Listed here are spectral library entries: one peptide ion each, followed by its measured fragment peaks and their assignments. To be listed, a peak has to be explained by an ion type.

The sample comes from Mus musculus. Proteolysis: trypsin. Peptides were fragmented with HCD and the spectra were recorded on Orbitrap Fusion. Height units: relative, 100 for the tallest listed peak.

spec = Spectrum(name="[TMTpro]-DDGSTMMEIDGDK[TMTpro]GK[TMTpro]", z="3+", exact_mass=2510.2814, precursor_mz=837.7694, peak_list=[
    (104.0532,23,"immonium M"),
    (305.2157,37,"cleaved tag"),
    (420.2429,48,"b1"),
    (451.3220,70,"y1"),
    (470.8269,59,"y3++"),
    (508.3437,62,"y2"),
    (535.2702,79,"b2"),
    (556.8516,100,"y5++"),
    (614.3632,18,"y6++"),
    (670.9097,22,"y7++"),
    (679.3250,39,"b4"),
    (762.3616,24,"b5-H2O"),
    (780.3723,62,"b5"),
    (800.9527,18,"y9++"),
    (883.4155,17,"a6"),
    (911.4202,28,"b6"),
    (940.6450,47,"y3"),
    (989.0176,23,"y13++"),
    (989.5192,31,"y13++ M+1"),
    (1002.4872,17,"b13++"),
    (1042.4576,37,"b7"),
    (1112.6936,32,"y5"),
    (1171.4967,66,"b8"),
    (1227.7230,42,"y6"),
    (1284.5739,19,"b9"),
    (1399.6047,65,"b10")
])
Posterior probability: 99%